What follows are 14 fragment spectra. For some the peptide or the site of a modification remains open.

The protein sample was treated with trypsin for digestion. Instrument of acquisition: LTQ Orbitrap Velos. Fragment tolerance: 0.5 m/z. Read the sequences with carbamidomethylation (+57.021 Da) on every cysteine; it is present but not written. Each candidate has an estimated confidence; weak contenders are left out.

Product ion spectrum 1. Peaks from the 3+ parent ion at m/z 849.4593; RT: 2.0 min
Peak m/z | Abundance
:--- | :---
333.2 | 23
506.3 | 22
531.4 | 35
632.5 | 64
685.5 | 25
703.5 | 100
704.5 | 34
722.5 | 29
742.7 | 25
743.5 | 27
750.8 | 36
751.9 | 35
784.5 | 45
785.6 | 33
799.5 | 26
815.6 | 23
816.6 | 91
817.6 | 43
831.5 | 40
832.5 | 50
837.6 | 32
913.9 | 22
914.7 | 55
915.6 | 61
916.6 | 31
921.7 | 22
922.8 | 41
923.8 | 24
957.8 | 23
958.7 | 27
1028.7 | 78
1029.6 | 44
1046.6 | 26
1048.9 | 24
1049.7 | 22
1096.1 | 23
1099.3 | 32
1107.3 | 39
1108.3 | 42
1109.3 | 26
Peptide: TM[Oxidation]VDDLKNQLGSTVIVLATVVEGK
Confidence: high, 90%
Modifications: oxidation on M2
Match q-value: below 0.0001
Ions assigned:
m/z 333.2: y3
m/z 531.4: y5
m/z 632.5: y6
m/z 703.5: y7
m/z 816.6: y8
m/z 915.6: y9
m/z 1028.7: y10
m/z 743.5: y15++
m/z 922.8: b17++
m/z 685.5: y7-H2O
m/z 799.5: y8-NH3
m/z 704.5: y7 iso1
m/z 817.6: y8 iso1
m/z 916.6: y9 iso1
m/z 1029.6: y10 iso1

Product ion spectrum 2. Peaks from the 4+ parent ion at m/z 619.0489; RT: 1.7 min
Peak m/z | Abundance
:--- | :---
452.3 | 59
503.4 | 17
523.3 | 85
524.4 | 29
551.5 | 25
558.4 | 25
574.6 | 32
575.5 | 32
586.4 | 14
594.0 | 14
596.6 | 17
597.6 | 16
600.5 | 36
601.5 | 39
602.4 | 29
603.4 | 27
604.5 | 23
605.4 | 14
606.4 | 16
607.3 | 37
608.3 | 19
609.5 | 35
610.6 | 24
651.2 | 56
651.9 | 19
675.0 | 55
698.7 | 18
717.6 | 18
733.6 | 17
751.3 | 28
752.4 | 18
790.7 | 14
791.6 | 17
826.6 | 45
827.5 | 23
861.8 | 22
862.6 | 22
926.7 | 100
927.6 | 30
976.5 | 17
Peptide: FEVGEGIEKVETDFAAEVAAM[Oxidation]SK
Confidence: high, 90%
Modifications: oxidation on M21
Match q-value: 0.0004
Ions assigned:
m/z 452.3: y4
m/z 523.3: y5
m/z 751.3: y7
m/z 609.5: b11++
m/z 717.6: b13++
m/z 826.6: b15++
m/z 926.7: b17++
m/z 524.4: y5 iso1

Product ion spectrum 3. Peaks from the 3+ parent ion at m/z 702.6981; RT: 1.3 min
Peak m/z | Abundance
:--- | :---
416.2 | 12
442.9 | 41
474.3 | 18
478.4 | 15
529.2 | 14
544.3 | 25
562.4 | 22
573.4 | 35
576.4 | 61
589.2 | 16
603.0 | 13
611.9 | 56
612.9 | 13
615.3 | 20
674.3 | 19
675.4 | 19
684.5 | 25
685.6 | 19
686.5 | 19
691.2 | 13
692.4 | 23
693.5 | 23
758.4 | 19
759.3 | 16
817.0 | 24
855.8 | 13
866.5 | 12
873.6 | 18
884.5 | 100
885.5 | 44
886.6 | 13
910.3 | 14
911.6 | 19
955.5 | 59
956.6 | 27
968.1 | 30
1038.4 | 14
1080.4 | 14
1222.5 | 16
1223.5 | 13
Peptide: TELNAYAM[Oxidation]QIAPTLVIADR
Confidence: very high, 99%
Modifications: oxidation on M8
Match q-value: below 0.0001
Ions assigned:
m/z 474.3: y4
m/z 573.4: y5
m/z 686.5: y6
m/z 884.5: y8
m/z 442.9: y8++
m/z 955.5: y9
m/z 478.4: y9++
m/z 529.2: b5
m/z 692.4: b6
m/z 910.3: b8
m/z 1038.4: b9
m/z 576.4: b10++
m/z 1222.5: b11
m/z 611.9: b11++
m/z 817.0: b15++
m/z 866.5: y8-H2O
m/z 674.3: b6-H2O
m/z 675.4: b6-NH3
m/z 603.0: b11-H2O++
m/z 885.5: y8 iso1
m/z 956.6: y9 iso1
m/z 1223.5: b11 iso1

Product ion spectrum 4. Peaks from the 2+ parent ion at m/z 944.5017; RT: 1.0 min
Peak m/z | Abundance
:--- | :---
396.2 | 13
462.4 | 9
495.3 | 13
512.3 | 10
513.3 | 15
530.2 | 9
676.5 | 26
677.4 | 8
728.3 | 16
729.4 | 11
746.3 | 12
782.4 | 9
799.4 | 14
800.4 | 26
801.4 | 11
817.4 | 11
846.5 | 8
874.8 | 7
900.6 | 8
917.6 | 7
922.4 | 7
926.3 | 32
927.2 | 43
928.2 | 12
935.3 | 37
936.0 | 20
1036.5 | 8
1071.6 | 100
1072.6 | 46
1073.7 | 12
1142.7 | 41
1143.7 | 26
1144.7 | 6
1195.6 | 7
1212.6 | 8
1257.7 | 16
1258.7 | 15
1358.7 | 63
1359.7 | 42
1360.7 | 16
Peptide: QSNTVTDAPQGITLTLTK
Confidence: low, 60%
Runners-up: QSNTVTDAPQGLTLTLTK (very low, 30%)
Ions assigned (best match):
m/z 462.4: y4
m/z 676.5: y6
m/z 846.5: y8
m/z 1071.6: y10
m/z 1142.7: y11
m/z 1257.7: y12
m/z 1358.7: y13
m/z 530.2: b5
m/z 746.3: b7
m/z 817.4: b8
m/z 1212.6: b12
m/z 512.3: b5-H2O
m/z 513.3: b5-NH3
m/z 728.3: b7-H2O
m/z 799.4: b8-H2O
m/z 800.4: b8-NH3
m/z 1195.6: b12-NH3
m/z 935.3: precursor-H2O++
m/z 677.4: y6 iso1
m/z 801.4: b8-NH3 iso1
m/z 1072.6: y10 iso1
m/z 1143.7: y11 iso1
m/z 1258.7: y12 iso1
m/z 1359.7: y13 iso1

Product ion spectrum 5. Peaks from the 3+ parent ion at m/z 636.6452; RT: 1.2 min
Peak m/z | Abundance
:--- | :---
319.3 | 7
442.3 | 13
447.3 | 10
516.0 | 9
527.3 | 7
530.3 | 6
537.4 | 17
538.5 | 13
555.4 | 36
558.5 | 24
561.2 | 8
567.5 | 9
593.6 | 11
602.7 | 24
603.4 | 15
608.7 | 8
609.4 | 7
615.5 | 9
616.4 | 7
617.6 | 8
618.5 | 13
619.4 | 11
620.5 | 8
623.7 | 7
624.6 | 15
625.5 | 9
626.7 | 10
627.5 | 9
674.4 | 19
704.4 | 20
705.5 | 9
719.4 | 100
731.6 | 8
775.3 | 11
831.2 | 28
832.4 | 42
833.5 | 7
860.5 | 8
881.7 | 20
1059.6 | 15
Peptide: TPGGYVVWDTGAAWQATK
Confidence: high, 90%
Modifications: none
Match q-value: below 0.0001
Ions assigned:
m/z 319.3: y3
m/z 447.3: y4
m/z 704.4: y6
m/z 775.3: y7
m/z 832.4: y8
m/z 674.4: b7
m/z 860.5: b8
m/z 567.5: b11++
m/z 731.6: b14++
m/z 831.2: b16++
m/z 881.7: b17++
m/z 516.0: y10-H2O++
m/z 558.5: b11-H2O++
m/z 705.5: y6 iso1
m/z 833.5: y8 iso1

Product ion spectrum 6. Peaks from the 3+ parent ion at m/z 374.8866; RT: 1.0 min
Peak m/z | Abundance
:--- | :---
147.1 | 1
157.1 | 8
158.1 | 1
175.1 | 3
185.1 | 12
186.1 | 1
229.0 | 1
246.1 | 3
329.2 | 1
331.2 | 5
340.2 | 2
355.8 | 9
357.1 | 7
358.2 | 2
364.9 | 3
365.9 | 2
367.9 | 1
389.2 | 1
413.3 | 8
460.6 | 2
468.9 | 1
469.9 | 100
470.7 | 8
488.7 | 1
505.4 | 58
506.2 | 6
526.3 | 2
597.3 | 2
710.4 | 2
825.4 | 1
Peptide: IALDLAHLEK
Confidence: very high, 99%
Modifications: none
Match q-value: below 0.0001
Ions assigned:
m/z 710.4: y6
m/z 355.8: y6++
m/z 825.4: y7
m/z 469.9: y8++
m/z 505.4: y9++
m/z 185.1: b2
m/z 157.1: a2

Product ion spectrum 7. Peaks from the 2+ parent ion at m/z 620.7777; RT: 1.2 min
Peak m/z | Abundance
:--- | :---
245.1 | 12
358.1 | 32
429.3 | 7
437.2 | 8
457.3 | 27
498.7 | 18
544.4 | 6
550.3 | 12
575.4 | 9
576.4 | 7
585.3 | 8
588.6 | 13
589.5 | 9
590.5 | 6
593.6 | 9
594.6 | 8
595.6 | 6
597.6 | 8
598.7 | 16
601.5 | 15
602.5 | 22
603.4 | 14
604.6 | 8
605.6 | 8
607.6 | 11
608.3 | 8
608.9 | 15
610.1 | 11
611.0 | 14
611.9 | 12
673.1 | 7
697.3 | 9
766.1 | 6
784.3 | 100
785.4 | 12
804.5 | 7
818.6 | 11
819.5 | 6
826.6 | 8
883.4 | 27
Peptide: DELVSM[Oxidation]LM[Oxidation]DR
Confidence: very high, 99%
Modifications: oxidation on M6 and oxidation on M8
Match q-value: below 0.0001
Ions assigned:
m/z 437.2: y3
m/z 550.3: y4
m/z 697.3: y5
m/z 784.3: y6
m/z 883.4: y7
m/z 498.7: y8++
m/z 245.1: b2
m/z 358.1: b3
m/z 457.3: b4
m/z 544.4: b5
m/z 804.5: b7
m/z 429.3: a4
m/z 785.4: y6 iso1

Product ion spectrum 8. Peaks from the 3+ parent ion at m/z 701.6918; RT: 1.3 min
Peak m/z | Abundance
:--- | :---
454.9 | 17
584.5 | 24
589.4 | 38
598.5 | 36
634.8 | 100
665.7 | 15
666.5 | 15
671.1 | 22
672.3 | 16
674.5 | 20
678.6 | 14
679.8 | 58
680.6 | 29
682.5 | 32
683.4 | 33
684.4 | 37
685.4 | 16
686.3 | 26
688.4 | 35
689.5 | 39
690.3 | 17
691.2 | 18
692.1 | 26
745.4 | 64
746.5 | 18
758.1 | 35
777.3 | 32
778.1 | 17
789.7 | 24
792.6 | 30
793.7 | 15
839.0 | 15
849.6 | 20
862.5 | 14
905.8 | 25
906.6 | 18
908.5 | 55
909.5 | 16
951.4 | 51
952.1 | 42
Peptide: SNPQAELIKDVYGVDDALR
Confidence: high, 90%
Modifications: none
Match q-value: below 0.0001
Ions assigned:
m/z 589.4: y5
m/z 688.4: y6
m/z 745.4: y7
m/z 908.5: y8
m/z 454.9: y8++
m/z 682.5: y12++
m/z 839.0: y15++
m/z 951.4: y17++
m/z 634.8: y17+++
m/z 598.5: b11++
m/z 679.8: b12++
m/z 758.1: b14++
m/z 746.5: y7 iso1
m/z 909.5: y8 iso1

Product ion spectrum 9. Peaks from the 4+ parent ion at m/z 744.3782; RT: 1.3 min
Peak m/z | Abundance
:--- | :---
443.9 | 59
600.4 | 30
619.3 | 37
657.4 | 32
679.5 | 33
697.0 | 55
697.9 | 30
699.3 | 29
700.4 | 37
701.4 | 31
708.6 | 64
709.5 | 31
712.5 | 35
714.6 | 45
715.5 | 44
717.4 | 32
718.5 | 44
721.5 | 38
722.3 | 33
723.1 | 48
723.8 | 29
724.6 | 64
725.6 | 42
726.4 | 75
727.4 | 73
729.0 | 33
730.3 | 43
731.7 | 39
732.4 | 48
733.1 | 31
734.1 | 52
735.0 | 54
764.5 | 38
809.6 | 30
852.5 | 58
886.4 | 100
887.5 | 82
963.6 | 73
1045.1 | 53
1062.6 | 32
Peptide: NSHSVIITPGYGMAVAQAQYPVAEITEK
Confidence: high, 90%
Modifications: none
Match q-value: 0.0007
Ions assigned:
m/z 619.3: y5
m/z 886.4: y8
m/z 809.6: y15++
m/z 852.5: b8
m/z 679.5: b13++
m/z 764.5: b15++
m/z 963.6: b19++
m/z 1045.1: b20++

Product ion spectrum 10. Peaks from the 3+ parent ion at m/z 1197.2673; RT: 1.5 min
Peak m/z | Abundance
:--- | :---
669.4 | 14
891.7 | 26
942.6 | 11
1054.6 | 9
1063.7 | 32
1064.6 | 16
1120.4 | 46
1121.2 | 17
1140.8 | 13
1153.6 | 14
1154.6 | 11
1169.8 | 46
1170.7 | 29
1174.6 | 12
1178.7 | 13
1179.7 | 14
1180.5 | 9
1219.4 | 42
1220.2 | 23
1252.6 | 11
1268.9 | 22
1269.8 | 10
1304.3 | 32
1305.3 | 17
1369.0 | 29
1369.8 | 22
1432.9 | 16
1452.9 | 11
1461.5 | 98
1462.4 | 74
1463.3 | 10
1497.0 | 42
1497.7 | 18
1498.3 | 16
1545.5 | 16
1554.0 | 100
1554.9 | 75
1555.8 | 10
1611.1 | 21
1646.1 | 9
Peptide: AVEAINAGQEAVVVLDQTPFYAESGGQVGDKGELK
Confidence: high, 90%
Modifications: none
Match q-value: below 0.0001
Ions assigned:
m/z 1174.6: y12
m/z 891.7: y17++
m/z 1063.7: y20++
m/z 1120.4: y21++
m/z 1169.8: y22++
m/z 1219.4: y23++
m/z 1268.9: y24++
m/z 1304.3: y25++
m/z 1369.0: y26++
m/z 1432.9: y27++
m/z 1461.5: y28++
m/z 1497.0: y29++
m/z 1554.0: y30++
m/z 1646.1: y32++
m/z 1140.8: y33+++
m/z 669.4: b7
m/z 1054.6: b11
m/z 1153.6: b12
m/z 1252.6: b13
m/z 1154.6: b12 iso1

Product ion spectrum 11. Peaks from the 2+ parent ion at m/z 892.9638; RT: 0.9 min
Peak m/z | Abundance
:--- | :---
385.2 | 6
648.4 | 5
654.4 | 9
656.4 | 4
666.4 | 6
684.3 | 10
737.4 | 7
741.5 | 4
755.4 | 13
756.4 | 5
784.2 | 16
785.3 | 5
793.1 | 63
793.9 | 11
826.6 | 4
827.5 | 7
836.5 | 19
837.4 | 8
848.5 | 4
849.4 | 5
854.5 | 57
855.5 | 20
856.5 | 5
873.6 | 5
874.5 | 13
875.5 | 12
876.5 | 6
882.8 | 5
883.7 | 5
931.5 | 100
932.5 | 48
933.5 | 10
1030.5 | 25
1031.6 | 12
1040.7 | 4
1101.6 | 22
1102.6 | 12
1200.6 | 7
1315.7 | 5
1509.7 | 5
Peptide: LSPATDVAVPADSSVVKE
Confidence: very high, 99%
Modifications: none
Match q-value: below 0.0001
Ions assigned:
m/z 648.4: y6
m/z 931.5: y9
m/z 1030.5: y10
m/z 1101.6: y11
m/z 1200.6: y12
m/z 1315.7: y13
m/z 793.1: y16++
m/z 684.3: b7
m/z 755.4: b8
m/z 854.5: b9
m/z 1509.7: b16
m/z 827.5: y17-H2O++
m/z 666.4: b7-H2O
m/z 737.4: b8-H2O
m/z 656.4: a7
m/z 836.5: b9-H2O or y17++
m/z 756.4: b8 iso1
m/z 855.5: b9 iso1
m/z 932.5: y9 iso1
m/z 1031.6: y10 iso1
m/z 1102.6: y11 iso1

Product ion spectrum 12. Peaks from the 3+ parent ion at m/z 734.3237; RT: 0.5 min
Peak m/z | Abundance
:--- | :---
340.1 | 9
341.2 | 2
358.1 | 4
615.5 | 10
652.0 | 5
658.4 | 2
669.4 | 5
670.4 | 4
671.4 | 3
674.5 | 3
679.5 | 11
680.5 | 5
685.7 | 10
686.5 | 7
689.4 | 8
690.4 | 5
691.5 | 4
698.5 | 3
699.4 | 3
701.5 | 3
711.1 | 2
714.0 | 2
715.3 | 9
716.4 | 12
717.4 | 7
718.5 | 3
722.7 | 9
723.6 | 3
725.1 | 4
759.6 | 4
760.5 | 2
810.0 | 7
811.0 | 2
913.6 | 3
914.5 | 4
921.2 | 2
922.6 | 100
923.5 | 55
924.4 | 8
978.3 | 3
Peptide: AGTQPQTCPTCHGSGQVQMR
Confidence: high, 90%
Modifications: only the fixed ones
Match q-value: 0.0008
Ions assigned:
m/z 679.5: y12++
m/z 810.0: y14++
m/z 922.6: y16++
m/z 615.5: y16+++
m/z 358.1: b4
m/z 685.7: y18-H2O+++
m/z 340.1: b4-H2O

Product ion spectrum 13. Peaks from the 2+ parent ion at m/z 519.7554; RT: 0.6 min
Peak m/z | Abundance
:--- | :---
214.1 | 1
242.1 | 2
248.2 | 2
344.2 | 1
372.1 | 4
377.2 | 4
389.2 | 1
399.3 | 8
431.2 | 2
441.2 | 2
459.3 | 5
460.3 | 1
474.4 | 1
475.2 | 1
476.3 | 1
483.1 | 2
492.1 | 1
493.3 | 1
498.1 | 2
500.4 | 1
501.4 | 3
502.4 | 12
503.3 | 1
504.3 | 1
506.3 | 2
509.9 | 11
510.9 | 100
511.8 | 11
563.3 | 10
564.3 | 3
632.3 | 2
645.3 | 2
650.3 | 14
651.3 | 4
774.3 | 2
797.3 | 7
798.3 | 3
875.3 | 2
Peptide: QLFSGEETK
Confidence: very high, 99%
Modifications: none
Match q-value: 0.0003
Ions assigned:
m/z 248.2: y2
m/z 377.2: y3
m/z 506.3: y4
m/z 563.3: y5
m/z 650.3: y6
m/z 797.3: y7
m/z 399.3: y7++
m/z 372.1: b3-NH3
m/z 459.3: b4-NH3
m/z 645.3: b6-NH3
m/z 510.9: precursor-H2O++
m/z 460.3: b4-NH3 iso1
m/z 564.3: y5 iso1
m/z 651.3: y6 iso1
m/z 798.3: y7 iso1

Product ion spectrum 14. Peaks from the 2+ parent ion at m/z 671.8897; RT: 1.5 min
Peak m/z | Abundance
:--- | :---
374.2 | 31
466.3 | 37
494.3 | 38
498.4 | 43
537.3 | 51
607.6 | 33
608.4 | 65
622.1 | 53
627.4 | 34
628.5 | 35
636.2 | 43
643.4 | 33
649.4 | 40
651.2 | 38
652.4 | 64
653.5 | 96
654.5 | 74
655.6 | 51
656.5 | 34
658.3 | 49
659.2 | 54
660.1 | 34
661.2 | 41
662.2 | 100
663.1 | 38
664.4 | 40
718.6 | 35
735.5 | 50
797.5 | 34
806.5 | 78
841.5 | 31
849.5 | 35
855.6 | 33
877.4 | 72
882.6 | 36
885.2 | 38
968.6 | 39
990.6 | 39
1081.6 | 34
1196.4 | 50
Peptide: [Gln->pyro-Glu]-QAGILAAAGLYALK
Confidence: very high, 99%
Modifications: cyclisation to pyroglutamate on the N-terminus
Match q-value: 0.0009
Ions assigned:
m/z 494.3: y4
m/z 664.4: y6
m/z 735.5: y7
m/z 806.5: y8
m/z 877.4: y9
m/z 990.6: y10
m/z 466.3: b5
m/z 537.3: b6
m/z 608.4: b7
m/z 849.5: b10